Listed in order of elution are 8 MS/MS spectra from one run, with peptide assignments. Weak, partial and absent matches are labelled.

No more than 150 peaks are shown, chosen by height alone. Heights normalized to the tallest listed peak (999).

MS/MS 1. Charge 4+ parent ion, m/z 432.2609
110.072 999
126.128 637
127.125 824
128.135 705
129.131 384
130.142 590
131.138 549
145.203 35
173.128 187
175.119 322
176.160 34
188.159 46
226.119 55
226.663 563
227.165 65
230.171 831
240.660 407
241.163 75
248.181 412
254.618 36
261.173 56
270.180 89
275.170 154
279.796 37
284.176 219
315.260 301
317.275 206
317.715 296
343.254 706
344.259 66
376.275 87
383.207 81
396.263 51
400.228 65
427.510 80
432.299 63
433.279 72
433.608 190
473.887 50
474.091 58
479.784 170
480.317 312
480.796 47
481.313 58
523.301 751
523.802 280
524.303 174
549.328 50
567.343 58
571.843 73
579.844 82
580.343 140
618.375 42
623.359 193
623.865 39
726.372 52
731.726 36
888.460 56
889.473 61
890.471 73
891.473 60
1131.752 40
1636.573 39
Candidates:
1) [TMT6plex]-IHSLSSNK[TMT6plex]PQR isolated at M+1: 90%
Assigned peaks:
immonium H: 110.07
cleaved tag: 230.17
reporter: 127.13
y7 2+: 523.30
b1: 343.25
reporter: 128.14
reporter: 126.13
reporter: 130.14
reporter: 131.14
b2 2+: 240.66
reporter: 129.13
y1: 175.12
b2: 480.32
a1: 315.26
y7 2+ 13C: 523.80
b3 2+: 284.18
y9 2+: 623.36
y7 2+ 13C2: 524.30
y6 2+: 479.78
b3-H2O 2+: 275.17
y8 2+ 13C: 580.34
y8 2+: 579.84
y3-NH3: 383.21
precursor-H2O 4+: 427.51
b2 2+ 13C: 241.16
b1 13C: 344.26
y3: 400.23
b3: 567.34
PQ internal: 226.12
b3-H2O: 549.33
y9 2+ 13C: 623.87

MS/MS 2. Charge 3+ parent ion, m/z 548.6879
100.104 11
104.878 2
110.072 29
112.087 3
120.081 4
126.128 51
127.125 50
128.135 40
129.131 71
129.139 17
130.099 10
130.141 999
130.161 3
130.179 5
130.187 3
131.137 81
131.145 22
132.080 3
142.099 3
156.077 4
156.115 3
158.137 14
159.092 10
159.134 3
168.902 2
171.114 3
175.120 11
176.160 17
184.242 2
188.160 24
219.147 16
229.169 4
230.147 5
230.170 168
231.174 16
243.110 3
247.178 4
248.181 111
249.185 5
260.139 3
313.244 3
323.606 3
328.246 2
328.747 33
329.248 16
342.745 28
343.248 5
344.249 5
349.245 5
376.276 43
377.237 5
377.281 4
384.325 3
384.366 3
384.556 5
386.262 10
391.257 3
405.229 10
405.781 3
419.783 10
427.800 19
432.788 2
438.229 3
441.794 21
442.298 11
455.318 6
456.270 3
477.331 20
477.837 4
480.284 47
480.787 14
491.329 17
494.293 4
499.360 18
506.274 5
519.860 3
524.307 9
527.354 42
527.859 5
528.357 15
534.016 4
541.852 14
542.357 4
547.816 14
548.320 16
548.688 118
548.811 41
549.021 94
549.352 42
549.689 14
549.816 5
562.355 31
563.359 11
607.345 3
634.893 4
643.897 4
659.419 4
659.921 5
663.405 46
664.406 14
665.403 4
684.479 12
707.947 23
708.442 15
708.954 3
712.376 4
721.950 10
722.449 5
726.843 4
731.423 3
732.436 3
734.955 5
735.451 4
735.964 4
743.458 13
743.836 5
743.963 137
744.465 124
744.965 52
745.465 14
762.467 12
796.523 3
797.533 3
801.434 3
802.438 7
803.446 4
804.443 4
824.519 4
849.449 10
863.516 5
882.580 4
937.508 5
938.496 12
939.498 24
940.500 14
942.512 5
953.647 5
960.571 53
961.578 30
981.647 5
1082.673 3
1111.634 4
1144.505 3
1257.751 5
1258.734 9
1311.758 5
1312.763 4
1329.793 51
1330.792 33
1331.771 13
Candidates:
1) [TMT6plex]-PK[TMT6plex]PTVTWK[TMT6plex]: 99%
Assigned peaks:
reporter: 130.14
cleaved tag: 230.17
y4-H2O: 744.47
precursor 3+: 548.69
precursor 3+ 13C: 549.02
reporter: 131.14
reporter: 129.13
y6: 960.57
reporter: 126.13
reporter: 127.13
y3: 663.41
y1: 376.28
precursor 3+ 13C2: 549.35
reporter: 128.14
y2: 562.36
y6 13C: 961.58
b2 2+: 342.75
reporter: 131.15
b4 2+: 441.79
reporter: 129.14
b5 2+: 491.33
cleaved tag 13C: 231.17
y4-H2O 13C: 745.47
b6 2+: 541.85
y3 13C: 664.41
precursor 3+ 13C3: 549.69
b2: 684.48
y4: 762.47
b4 2+ 13C: 442.30
y2 13C: 563.36
immonium W: 159.09
y7 2+ 13C: 659.92
b2 2+ 13C: 343.25
b5: 981.65
y5: 863.52
b6 2+ 13C: 542.36
b4: 882.58
y3 13C2: 665.40
y7 2+: 659.42
b7 2+: 634.89
y1 13C: 377.28
b4-H2O 2+: 432.79

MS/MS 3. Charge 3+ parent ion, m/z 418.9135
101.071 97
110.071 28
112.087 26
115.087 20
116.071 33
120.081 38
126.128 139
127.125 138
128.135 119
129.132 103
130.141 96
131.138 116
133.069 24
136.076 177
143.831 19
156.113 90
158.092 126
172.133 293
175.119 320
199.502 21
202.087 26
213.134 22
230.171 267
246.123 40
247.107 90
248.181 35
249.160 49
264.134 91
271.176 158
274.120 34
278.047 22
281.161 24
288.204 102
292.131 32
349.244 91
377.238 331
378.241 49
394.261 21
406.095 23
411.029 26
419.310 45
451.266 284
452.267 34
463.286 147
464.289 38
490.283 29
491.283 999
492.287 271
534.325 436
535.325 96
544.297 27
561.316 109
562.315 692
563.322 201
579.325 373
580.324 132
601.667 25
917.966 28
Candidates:
1) [TMT6plex]-FNALQYLR isolated at M+1: 99%
Assigned peaks:
b2: 491.28
b3: 562.32
a3: 534.33
y4: 579.33
b1: 377.24
y1: 175.12
y3: 451.27
b2 13C: 492.29
cleaved tag: 230.17
b3 13C: 563.32
immonium Y: 136.08
y2-NH3: 271.18
a2: 463.29
reporter: 126.13
reporter: 127.13
y4 13C: 580.32
y1-NH3: 158.09
reporter: 128.14
reporter: 131.14
y4-H2O: 561.32
reporter: 129.13
y2: 288.20
immonium Q: 101.07
reporter: 130.14
a3 13C: 535.33
a1: 349.24
QY-CO internal: 264.13
b1 13C: 378.24
a2 13C: 464.29
immonium F: 120.08
y3 13C: 452.27
QY internal: 292.13
immonium R-NH3: 112.09

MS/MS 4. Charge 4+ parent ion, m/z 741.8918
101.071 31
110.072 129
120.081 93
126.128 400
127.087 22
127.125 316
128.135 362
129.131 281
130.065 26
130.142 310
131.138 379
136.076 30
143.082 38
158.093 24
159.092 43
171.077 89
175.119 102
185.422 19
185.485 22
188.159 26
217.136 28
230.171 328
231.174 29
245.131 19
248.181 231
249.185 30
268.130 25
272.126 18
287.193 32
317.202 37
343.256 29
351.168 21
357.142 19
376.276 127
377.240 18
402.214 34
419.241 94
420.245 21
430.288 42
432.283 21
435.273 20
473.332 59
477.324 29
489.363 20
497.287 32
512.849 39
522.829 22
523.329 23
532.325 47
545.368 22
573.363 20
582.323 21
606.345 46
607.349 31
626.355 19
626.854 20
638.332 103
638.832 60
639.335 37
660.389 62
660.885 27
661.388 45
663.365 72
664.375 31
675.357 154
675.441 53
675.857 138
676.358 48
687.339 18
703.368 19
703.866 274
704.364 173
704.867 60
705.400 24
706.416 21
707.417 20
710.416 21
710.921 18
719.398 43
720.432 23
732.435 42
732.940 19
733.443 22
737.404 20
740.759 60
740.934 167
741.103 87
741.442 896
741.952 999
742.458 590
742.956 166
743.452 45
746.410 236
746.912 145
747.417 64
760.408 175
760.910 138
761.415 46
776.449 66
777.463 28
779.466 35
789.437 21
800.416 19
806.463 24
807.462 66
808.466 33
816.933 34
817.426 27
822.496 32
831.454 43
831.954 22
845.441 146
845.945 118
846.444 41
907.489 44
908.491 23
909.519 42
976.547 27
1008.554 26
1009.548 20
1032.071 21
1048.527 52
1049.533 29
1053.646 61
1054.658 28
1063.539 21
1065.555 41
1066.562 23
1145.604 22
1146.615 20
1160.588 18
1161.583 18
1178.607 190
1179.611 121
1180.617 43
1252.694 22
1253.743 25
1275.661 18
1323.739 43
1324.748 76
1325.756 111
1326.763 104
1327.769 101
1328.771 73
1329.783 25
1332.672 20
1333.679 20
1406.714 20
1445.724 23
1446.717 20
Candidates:
1) [TMT6plex]-GPP[Oxidation]GRP[Oxidation]GLP[Oxidation]GADGLP[Oxidation]GPP[Oxidation]GTMLMLPFR: 65%
Assigned peaks:
reporter: 126.13
reporter: 131.14
reporter: 128.14
cleaved tag: 230.17
reporter: 127.13
reporter: 130.14
reporter: 129.13
b13 2+: 703.87
y10: 1178.61
b14 2+: 760.41
b13 2+ 13C: 704.36
b12 2+: 675.36
b16 2+: 845.44
b14 2+ 13C: 760.91
b12 2+ 13C: 675.86
y10 13C: 1179.61
b16 2+ 13C: 845.95
y11 2+: 638.33
y1: 175.12
y3: 419.24
immonium F: 120.08
y5: 663.37
y6: 776.45
y11 2+ 13C: 638.83
b13 2+ 13C2: 704.87
y9-NH3: 1048.53
b12 2+ 13C2: 676.36
y4: 532.33
b14 2+ 13C2: 761.42
y7: 907.49
y10 13C2: 1180.62
y9: 1065.56
b16 2+ 13C2: 846.44
y11 2+ 13C2: 639.34
y3-NH3: 402.21
b15 2+: 816.93
b1: 287.19
b3: 497.29
y5 13C: 664.38
cleaved tag 13C: 231.17
y9-NH3 13C: 1049.53
b8-NH3: 976.55
PP[Oxidation]G internal: 268.13
y1-NH3: 158.09
y13: 1445.72
y9 13C: 1066.56
y7 13C: 908.49
y3 13C: 420.25
b10 2+: 582.32
b5: 710.42
y12: 1332.67
y13 13C: 1446.72
b13: 1406.71
y12 13C: 1333.68
P[Oxidation]GAD internal: 357.14
y10-NH3: 1161.58
y11: 1275.66
P[Oxidation]GT internal: 272.13
y10-H2O: 1160.59

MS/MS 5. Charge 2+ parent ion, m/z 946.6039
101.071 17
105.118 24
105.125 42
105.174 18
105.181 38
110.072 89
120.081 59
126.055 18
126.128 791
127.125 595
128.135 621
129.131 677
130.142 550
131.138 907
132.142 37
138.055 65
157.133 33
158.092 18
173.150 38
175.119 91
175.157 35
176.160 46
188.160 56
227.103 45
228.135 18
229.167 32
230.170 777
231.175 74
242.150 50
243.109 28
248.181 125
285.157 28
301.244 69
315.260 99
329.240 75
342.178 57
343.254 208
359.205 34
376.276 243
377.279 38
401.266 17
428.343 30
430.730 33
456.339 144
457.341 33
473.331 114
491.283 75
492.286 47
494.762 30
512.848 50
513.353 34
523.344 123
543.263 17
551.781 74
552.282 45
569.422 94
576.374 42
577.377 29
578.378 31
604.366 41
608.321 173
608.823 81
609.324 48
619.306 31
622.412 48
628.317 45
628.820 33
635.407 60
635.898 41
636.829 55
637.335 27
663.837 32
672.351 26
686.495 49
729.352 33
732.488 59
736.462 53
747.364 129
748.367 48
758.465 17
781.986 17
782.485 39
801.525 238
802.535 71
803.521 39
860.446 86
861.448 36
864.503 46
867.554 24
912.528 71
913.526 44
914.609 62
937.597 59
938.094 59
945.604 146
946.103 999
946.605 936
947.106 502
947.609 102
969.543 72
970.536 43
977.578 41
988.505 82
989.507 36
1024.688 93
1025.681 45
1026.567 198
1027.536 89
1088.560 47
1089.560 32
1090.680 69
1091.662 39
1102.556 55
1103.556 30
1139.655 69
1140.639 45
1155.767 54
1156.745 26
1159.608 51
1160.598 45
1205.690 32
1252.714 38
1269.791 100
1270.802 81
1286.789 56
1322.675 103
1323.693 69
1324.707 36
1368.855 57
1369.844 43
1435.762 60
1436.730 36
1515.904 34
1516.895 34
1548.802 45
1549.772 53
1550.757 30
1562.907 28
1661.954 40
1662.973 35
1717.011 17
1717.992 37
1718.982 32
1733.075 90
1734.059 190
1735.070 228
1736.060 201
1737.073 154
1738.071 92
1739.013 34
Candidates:
1) [TMT6plex]-VK[TMT6plex]DILQNVFK[TMT6plex] isolated at M+1: 99%
Assigned peaks:
precursor 2+: 946.10
precursor 2+ 13C: 946.61
reporter: 131.14
reporter: 126.13
cleaved tag: 230.17
reporter: 129.13
reporter: 128.14
reporter: 127.13
reporter: 130.14
precursor 2+ 13C2: 947.11
y1: 376.28
b3: 801.53
y2: 523.34
precursor 2+ 13C3: 947.61
b7: 1269.79
b7 13C: 1270.80
b1: 329.24
cleaved tag 13C: 231.18
b3 13C: 802.54
a1: 301.24
y7: 1090.68
b4: 914.61
b7 2+: 635.41
immonium F: 120.08
precursor-NH3 2+ 13C: 938.09
precursor-NH3 2+: 937.60
QNV internal: 342.18
b8: 1368.86
b6: 1155.77
y4: 736.46
b2: 686.50
y3: 622.41
y5: 864.50
y9 2+ 13C: 782.49
y1 13C: 377.28
reporter 13C: 132.14
y8: 1205.69
b6 2+: 578.38
b9 2+: 758.47
immonium Q: 101.07
y9 2+: 781.99

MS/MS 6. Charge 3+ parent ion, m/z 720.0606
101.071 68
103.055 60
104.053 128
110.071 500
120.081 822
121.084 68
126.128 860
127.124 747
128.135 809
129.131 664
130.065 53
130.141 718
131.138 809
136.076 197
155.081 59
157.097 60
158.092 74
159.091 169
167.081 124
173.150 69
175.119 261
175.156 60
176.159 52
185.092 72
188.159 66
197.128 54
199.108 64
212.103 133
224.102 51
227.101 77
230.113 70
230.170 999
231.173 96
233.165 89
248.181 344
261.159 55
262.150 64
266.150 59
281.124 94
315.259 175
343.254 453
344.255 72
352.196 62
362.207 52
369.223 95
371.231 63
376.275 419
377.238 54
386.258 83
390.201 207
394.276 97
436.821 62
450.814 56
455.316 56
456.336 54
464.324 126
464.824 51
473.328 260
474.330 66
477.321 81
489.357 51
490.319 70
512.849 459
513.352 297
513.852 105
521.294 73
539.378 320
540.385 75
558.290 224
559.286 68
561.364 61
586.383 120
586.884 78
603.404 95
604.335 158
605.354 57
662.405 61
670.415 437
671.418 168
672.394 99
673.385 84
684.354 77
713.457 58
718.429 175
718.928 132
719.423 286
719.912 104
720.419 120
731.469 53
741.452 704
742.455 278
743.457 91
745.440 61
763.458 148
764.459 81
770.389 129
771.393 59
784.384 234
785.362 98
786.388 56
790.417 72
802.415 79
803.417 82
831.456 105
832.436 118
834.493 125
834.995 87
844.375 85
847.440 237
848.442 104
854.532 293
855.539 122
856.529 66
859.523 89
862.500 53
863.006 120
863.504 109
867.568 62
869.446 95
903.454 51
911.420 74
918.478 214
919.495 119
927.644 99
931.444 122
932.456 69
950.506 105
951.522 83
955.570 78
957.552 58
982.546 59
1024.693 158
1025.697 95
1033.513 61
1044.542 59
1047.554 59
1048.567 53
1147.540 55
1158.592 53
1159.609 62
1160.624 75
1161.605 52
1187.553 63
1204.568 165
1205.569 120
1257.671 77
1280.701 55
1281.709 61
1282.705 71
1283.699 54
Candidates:
1) [TMT6plex]-IPVMALVGNDAGWTQISR isolated at M+1: 99%
Assigned peaks:
cleaved tag: 230.17
reporter: 126.13
reporter: 128.14
reporter: 131.14
reporter: 127.12
reporter: 130.14
b5: 741.45
reporter: 129.13
b1: 343.25
b4: 670.42
b3: 539.38
b6: 854.53
b5 13C: 742.46
y1: 175.12
y7: 847.44
y8: 918.48
a1: 315.26
immonium W: 159.09
b4 13C: 671.42
y11: 1204.57
y5: 604.34
immonium M: 104.05
b6 13C: 855.54
y11 13C: 1205.57
y7 13C: 848.44
cleaved tag 13C: 231.17
b5 13C2: 743.46
b3 13C: 540.39
y1-NH3: 158.09
b1 13C: 344.26
y6: 790.42
immonium Q: 101.07
y2: 262.15
y9: 1033.51
a5: 713.46
y10: 1147.54

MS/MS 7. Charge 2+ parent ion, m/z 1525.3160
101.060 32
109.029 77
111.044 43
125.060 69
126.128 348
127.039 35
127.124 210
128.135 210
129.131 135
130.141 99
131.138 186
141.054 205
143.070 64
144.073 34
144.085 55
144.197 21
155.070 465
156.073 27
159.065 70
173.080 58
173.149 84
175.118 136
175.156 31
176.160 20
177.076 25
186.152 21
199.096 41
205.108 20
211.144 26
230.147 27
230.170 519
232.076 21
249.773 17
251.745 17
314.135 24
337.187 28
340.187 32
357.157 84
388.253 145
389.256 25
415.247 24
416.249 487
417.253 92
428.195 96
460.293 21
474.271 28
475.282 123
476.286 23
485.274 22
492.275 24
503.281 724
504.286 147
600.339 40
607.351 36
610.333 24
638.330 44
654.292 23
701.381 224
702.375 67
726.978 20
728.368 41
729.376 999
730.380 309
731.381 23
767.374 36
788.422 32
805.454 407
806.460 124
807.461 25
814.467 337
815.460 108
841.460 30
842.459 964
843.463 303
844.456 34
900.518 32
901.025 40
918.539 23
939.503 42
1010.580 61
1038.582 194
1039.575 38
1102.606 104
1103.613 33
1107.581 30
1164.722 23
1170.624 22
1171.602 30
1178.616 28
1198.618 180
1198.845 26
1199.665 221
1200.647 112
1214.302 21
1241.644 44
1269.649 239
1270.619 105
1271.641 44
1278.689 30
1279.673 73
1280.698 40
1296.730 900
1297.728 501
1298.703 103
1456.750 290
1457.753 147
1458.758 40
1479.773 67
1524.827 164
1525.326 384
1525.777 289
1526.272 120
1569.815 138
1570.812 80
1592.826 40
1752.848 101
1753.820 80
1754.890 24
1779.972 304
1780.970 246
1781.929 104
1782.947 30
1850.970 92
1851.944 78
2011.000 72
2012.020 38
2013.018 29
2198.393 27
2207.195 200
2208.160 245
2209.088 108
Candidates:
1) [TMT6plex]-WSPELPVC[Carbamidomethyl]APIIC[Carbamidomethyl]PPPSIPTFATLR isolated at M+1: 99%
Assigned peaks:
b4: 729.38
b5: 842.46
y12: 1296.73
b2: 503.28
cleaved tag: 230.17
y12 13C: 1297.73
b1: 416.25
y7: 805.45
reporter: 126.13
a5: 814.47
b4 13C: 730.38
y16: 1779.97
b5 13C: 843.46
y13: 1456.75
y16 13C: 1780.97
b9: 1269.65
a4: 701.38
y11: 1199.67
reporter: 128.14
reporter: 127.12
y20: 2207.20
b7: 1038.58
reporter: 131.14
b8: 1198.62
b2 13C: 504.29
y13 13C: 1457.75
a1: 388.25
y14: 1569.82
y1: 175.12
reporter: 129.13
y7 13C: 806.46
a2: 475.28
y10: 1102.61
reporter: 130.14
PVC[Carbamidomethyl]A internal: 428.20
b1 13C: 417.25
PVC[Carbamidomethyl] internal: 357.16
y14 13C: 1570.81
b11: 1479.77
a7: 1010.58
PVC[Carbamidomethyl]API internal: 638.33
a9: 1241.64
b6: 939.50
b3: 600.34
y13 13C2: 1458.76
y5: 607.35
y10 13C: 1103.61
PEL internal: 340.19
y7-NH3: 788.42
y8-H2O: 900.52
LP internal: 211.14
a1 13C: 389.26
y7 13C2: 807.46
SPE internal: 314.14
b4 13C2: 731.38
a2 13C: 476.29
y8: 918.54
b2-H2O: 485.27
C[Carbamidomethyl]A internal: 232.08
y4: 460.29

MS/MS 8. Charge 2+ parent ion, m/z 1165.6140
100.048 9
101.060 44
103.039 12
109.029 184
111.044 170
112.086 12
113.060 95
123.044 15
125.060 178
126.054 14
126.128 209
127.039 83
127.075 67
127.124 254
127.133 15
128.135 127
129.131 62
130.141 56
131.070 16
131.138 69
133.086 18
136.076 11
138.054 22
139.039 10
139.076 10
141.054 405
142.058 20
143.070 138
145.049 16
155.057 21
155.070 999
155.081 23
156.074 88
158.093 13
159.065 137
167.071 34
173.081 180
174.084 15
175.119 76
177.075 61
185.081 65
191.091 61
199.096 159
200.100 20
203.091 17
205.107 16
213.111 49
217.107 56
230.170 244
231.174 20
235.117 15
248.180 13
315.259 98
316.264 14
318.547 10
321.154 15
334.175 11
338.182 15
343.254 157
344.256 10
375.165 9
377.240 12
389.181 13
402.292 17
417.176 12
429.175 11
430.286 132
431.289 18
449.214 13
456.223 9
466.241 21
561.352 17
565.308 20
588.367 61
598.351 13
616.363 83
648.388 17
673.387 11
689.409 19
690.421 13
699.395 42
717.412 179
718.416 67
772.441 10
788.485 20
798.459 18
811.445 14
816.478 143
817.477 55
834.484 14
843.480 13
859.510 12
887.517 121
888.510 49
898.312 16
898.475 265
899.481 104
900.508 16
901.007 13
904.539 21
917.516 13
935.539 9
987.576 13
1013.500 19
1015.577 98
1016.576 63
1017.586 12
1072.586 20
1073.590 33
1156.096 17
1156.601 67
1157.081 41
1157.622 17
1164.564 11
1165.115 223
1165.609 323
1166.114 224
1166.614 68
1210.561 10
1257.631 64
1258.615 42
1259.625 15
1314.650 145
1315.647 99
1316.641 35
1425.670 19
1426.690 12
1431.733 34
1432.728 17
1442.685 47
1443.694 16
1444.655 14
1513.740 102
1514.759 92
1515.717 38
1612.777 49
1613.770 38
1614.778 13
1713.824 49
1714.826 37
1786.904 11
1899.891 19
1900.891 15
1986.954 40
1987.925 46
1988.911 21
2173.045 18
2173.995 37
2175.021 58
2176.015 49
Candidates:
1) [TMT6plex]-LSWTVAQGPFDSFVVQYR isolated at M+1: 99%
Assigned peaks:
precursor 2+ 13C: 1165.61
y7: 898.48
reporter: 127.12
cleaved tag: 230.17
precursor 2+ 13C2: 1166.11
precursor 2+: 1165.12
reporter: 126.13
b4: 717.41
b1: 343.25
y11: 1314.65
b5: 816.48
b2: 430.29
reporter: 128.14
b6: 887.52
y7 13C: 899.48
y13: 1513.74
y11 13C: 1315.65
b7: 1015.58
a1: 315.26
b3: 616.36
y1: 175.12
reporter: 131.14
precursor 2+ 13C3: 1166.61
precursor-NH3 2+: 1156.60
b4 13C: 718.42
y10: 1257.63
b7 13C: 1016.58
reporter: 129.13
a3: 588.37
reporter: 130.14
b5 13C: 817.48
b4-H2O: 699.40
y17: 1986.95
y11 13C2: 1316.64
b11: 1431.73
b8 13C: 1073.59
y3: 466.24
y4: 565.31
a5: 788.49
cleaved tag 13C: 231.17
b8: 1072.59
y8: 1013.50
y12-NH3: 1425.67
b2 13C: 431.29
b11 13C: 1432.73
a2: 402.29
precursor-H2O 2+: 1156.10
reporter: 127.13
y2: 338.18
y2-NH3: 321.15
a1 13C: 316.26
y6: 811.45
b3-H2O: 598.35
y3-NH3: 449.21
y1-NH3: 158.09
a7: 987.58
immonium R-NH3: 112.09
GPFD internal: 417.18
b7 13C2: 1017.59
SFV internal: 334.18
immonium Y: 136.08
b1 13C: 344.26
SWT internal: 375.17

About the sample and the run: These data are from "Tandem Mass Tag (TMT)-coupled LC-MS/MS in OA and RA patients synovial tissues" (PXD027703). The sample derives from Homo sapiens. Synovial tissue lysed in SDT buffer (SDS, Tris, DTT), trypsin digestion, TMT labelling, high pH reversed-phase fractionation into fractions, LC-MS/MS on Q Exactive. Experimental condition: run type: fraction series; material: synovial tissue; mixed groups: rheumatoid arthritis pools and osteoarthritis pools; extract: high pH reversed-phase peptide fraction. The digesting enzyme was trypsin. How were the spectra acquired? On Q Exactive, using HCD.